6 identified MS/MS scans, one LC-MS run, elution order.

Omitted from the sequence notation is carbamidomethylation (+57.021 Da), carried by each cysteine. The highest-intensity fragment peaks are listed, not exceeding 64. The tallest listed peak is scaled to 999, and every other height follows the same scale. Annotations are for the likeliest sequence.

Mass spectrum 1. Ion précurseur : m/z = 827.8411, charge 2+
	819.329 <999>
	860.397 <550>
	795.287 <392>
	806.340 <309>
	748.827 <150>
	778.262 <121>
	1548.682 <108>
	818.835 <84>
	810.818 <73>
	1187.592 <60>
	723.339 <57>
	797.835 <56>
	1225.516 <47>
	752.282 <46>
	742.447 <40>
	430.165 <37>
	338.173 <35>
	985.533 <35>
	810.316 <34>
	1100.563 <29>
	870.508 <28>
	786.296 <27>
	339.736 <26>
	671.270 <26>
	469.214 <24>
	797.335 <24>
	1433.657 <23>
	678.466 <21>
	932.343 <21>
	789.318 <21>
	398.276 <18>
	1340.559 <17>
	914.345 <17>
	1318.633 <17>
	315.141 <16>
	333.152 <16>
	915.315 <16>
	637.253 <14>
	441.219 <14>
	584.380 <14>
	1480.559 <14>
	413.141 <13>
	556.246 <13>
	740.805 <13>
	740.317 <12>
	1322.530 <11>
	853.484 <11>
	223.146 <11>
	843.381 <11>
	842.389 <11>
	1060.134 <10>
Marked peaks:
315.14: b2
413.14: b3-NH3
430.17: b3
723.34: y7
740.32: y13-NH3++
748.83: y13++
778.26: b6-NH3
795.29: b6
818.84: precursor-H2O++
819.33: precursor-NH3++
842.39: y8-H2O
843.38: y8-NH3
860.40: y8
914.35: b7-H2O
915.32: b7-NH3
932.34: b7
1225.52: y11
1322.53: y12-H2O
1340.56: y12
1480.56: b13
Putative peptide: (carb)-DRDYSDHPSGGSYR 90%
Observed mass: 1653.668 Da
Order not shown by the fragments: Y4-D6, P8-Y13

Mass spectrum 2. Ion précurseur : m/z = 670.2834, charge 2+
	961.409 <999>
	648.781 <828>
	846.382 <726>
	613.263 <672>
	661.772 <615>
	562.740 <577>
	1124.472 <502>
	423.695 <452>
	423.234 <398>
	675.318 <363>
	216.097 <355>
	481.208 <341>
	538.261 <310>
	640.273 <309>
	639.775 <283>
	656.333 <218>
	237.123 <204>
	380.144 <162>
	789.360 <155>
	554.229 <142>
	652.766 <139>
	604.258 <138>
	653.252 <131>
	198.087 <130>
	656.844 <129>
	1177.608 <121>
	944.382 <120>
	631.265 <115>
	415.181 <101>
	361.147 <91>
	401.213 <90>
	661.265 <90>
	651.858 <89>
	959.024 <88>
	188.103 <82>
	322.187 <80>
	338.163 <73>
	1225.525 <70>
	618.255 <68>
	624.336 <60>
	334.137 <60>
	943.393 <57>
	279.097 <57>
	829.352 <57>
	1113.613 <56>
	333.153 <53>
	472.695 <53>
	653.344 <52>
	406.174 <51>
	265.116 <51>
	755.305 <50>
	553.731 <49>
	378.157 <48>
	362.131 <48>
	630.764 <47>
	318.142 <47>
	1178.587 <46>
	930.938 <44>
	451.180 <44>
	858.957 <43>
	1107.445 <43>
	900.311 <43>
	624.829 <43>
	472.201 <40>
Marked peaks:
188.10: a2
198.09: b2-H2O
216.10: b2
237.12: int. TY-CO
265.12: int. TY
279.10: int. YD
322.19: y2
338.16: y5++
361.15: b3-H2O
362.13: int. TYD-H2O
380.14: int. TYD
415.18: y7-NH3++
423.23: y3
423.70: y7++
472.20: y8-H2O++
472.70: y8-NH3++
481.21: y8++
538.26: y4
553.73: y9-H2O++
554.23: y9-NH3++
562.74: y9++
604.26: y10-H2O++
613.26: y10++
661.77: precursor-NH3++
675.32: y5
789.36: y6
829.35: y7-NH3
846.38: y7
900.31: b8-NH3
943.39: y8-H2O
944.38: y8-NH3
961.41: y8
1107.45: y9-NH3
1124.47: y9
1225.53: y10
Putative peptide: (carb)-ATYDGNHDTFR 99%
Observed mass: 1338.552 Da
Order not shown by the fragments: F10-R11

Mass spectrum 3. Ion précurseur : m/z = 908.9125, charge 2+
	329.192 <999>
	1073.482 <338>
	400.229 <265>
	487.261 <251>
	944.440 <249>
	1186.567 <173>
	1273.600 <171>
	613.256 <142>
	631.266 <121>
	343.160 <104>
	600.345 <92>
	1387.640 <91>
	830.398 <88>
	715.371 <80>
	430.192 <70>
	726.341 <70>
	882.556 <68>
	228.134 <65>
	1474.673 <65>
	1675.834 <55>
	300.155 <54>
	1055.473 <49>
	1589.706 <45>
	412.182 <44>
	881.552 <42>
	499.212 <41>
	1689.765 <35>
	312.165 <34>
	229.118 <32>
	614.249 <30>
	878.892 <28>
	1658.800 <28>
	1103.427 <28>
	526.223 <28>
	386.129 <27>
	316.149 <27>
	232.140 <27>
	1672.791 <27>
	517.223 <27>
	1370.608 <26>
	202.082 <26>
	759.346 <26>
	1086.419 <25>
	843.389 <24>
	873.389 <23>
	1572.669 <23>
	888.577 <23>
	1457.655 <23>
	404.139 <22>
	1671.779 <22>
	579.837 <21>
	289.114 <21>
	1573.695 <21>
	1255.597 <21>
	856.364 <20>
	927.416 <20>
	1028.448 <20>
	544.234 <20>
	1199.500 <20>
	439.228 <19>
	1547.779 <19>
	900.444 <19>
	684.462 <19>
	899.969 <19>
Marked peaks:
202.08: int. SN
228.13: b2
229.12: int. LD
232.14: y2
289.11: int. SNS
312.17: y3-NH3
316.15: int. LDS
329.19: y3
343.16: b3
400.23: y4
404.14: int. DSNS
412.18: b4-H2O
430.19: b4
487.26: y5
526.22: b5-H2O
544.23: b5
600.35: y6
613.26: b6-H2O
631.27: b6
715.37: y7
726.34: b7-H2O
830.40: y8
843.39: y16-NH3++
856.36: b8-NH3
873.39: b8
927.42: y9-NH3
944.44: y9
1055.47: y10-H2O
1073.48: y10
1186.57: y11
1255.60: y12-H2O
1273.60: y12
1370.61: y13-NH3
1387.64: y13
1457.66: y14-NH3
1474.67: y14
1572.67: y15-NH3
1589.71: y15
Putative peptide: (carb)-ALDSNSLENDDLSAPGR 99%
Species: Homo sapiens
Observed mass: 1815.810 Da
Order not shown by the fragments: A1-L2, G16-R17

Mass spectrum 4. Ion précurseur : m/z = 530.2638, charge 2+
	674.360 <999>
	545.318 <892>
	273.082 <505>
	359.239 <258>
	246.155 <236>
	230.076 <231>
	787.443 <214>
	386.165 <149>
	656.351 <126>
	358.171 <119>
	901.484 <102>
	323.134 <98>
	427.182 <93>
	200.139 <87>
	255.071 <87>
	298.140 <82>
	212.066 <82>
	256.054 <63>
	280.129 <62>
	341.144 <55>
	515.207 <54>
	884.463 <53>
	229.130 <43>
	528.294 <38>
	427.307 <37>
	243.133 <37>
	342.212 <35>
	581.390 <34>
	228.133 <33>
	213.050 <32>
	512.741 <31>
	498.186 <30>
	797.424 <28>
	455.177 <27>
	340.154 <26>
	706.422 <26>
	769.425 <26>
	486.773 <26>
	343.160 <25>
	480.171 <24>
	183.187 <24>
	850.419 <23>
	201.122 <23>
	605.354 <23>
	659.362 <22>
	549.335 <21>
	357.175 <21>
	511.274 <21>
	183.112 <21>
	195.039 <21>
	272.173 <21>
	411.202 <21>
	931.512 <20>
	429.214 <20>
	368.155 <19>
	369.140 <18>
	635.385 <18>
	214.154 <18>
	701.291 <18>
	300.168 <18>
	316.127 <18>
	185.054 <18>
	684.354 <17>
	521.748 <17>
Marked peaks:
200.14: int. NL-CO
228.13: int. NL
229.13: y2-NH3
243.13: int. LE
246.16: y2
255.07: b2-H2O
256.05: b2-NH3
272.17: int. WL-CO
273.08: b2
300.17: int. WL
316.13: int. EW
342.21: y3-NH3
357.18: int. NLE
358.17: a3
359.24: y3
368.16: b3-H2O
369.14: b3-NH3
386.17: b3
411.20: int. LEW-H2O
429.21: int. LEW
498.19: b4-NH3
515.21: b4
521.75: precursor-NH3++
528.29: y4-NH3
545.32: y4
656.35: y5-H2O
674.36: y5
701.29: b5
787.44: y6
884.46: y7-NH3
901.48: y7
Putative peptide: (carb)-DNLEWLAR 99%
Species: Homo sapiens
Observed mass: 1058.513 Da
Order not shown by the fragments: A7-R8

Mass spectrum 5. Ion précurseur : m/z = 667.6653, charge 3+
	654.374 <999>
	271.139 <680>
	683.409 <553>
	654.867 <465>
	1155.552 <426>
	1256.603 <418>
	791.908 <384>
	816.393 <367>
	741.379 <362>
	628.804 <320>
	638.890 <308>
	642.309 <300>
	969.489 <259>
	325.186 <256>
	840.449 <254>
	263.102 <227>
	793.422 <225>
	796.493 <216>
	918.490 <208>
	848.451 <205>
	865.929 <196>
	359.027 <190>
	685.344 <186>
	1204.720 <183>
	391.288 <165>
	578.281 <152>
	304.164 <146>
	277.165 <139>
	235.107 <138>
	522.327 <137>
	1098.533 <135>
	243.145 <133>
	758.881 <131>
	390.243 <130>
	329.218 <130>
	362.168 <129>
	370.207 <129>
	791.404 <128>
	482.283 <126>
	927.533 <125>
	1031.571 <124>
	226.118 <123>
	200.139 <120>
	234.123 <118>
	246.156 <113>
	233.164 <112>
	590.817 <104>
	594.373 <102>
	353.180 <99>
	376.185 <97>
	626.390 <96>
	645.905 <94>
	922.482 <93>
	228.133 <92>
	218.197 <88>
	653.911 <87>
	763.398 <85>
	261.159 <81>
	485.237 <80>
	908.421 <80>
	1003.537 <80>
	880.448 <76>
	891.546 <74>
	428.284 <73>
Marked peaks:
243.15: a2
246.16: y2
271.14: b2
353.18: b3-NH3
362.17: int. VDF
370.21: b3
376.19: int. DFL
482.28: y4
485.24: b4
578.28: y10++
628.80: y11++
642.31: y5
685.34: y12++
741.38: y6
758.88: y13++
816.39: y14++
840.45: y7
865.93: y15++
969.49: y8
1098.53: y9
1155.55: y10
1256.60: y11
Putative peptide: (carb)-NLVDFLTGEEVVCHVAR 99%
Species: Homo sapiens
Observed mass: 1999.974 Da
Order not shown by the fragments: N1-L2, H14-V15, A16-R17

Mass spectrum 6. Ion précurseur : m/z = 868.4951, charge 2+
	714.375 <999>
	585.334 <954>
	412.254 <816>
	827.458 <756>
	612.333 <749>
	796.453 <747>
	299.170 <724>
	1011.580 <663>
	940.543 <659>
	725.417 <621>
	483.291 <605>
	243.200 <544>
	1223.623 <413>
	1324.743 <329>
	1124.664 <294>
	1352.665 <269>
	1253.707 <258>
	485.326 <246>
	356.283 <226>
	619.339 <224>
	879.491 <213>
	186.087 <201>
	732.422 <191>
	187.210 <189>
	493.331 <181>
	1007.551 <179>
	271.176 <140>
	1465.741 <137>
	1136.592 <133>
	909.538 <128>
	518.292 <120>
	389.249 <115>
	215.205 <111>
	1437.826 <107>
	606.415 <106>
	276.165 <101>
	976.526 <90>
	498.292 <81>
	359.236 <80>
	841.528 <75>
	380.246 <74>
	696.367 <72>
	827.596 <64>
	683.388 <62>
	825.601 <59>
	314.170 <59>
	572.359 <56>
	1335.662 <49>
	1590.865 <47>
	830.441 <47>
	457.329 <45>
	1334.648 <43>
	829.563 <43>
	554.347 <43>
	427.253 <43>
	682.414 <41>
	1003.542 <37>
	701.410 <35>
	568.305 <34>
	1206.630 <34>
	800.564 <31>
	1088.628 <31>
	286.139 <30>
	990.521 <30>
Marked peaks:
186.09: b2
271.18: a3
299.17: b3
314.17: int. LAE
359.24: y3
412.25: b4
427.25: int. LLAE
483.29: b5
568.31: y5-NH3
585.33: y5
612.33: b6
696.37: y6-H2O
714.38: y6
725.42: b7
796.45: b8
827.46: y7
909.54: b9
940.54: y8
1011.58: y9
1124.66: y10
1253.71: y11
1324.74: y12
1437.83: y13
Putative peptide: (carb)-AALLAELALLEPEALR 99%
Species: Homo sapiens
Observed mass: 1734.976 Da
Order not shown by the fragments: A1-A2, P12-E13, A14-R16

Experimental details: Source species: Homo sapiens. Conditions of this sample: strain: BT-474; material: cultured breast cancer cells; extract: full proteome, hydrophilic strong anion exchange fractionation; fraction: 15. Protease used: trypsin. Fragmentation = HCD.